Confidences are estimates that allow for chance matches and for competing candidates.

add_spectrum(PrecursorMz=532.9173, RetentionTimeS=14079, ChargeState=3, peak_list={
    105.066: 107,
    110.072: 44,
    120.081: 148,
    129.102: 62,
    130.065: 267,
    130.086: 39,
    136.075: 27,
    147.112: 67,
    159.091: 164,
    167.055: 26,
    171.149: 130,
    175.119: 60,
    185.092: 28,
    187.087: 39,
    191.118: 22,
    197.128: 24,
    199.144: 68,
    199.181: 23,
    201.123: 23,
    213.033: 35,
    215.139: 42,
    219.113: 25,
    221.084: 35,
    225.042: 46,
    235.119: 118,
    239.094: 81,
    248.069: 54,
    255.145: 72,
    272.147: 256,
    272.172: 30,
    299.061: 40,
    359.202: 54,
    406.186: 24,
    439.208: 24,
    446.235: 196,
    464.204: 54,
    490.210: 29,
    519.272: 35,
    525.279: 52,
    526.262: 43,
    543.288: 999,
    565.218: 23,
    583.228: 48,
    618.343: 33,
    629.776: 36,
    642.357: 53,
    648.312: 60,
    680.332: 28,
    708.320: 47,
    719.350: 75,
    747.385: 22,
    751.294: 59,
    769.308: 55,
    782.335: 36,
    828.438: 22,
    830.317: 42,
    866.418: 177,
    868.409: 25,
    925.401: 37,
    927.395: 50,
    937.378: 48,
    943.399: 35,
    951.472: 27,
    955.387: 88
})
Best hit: SC[Carbamidomethyl]PHTWWVPSSPR
How sure: 0.99
Other possibilities: nothing close
PTMs: carbamidomethylation on C2; Molecular formula: C72H101N21O19S; Calculated mass: 1595.7303 Da; Explained intensity: 56%; Cleavages seen: 9 of 12; Measured neutral mass: 1595.730 Da
Fragment assignments:
110.072  imm(H)
159.091  imm(W)
175.119  y1
185.092  int(PS)
197.128  int(VP)
235.119  int(PH)
248.069  b2
255.145  y2-NH3
272.147  y5++
272.172  y2
359.202  y3
446.235  y4
525.279  y5-H2O
526.262  y5-NH3
543.288  y5
565.218  b5-H2O
583.228  b5
642.357  y6
708.320  int(PHTWW)
751.294  b6-H2O
769.308  b6
828.438  y7
927.395  a7
937.378  b7-H2O
955.387  b7

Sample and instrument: Sample: Homo sapiens. Sample conditions: material: ejaculated spermatozoa. The protease here was trypsin. Fragmentation was done with HCD.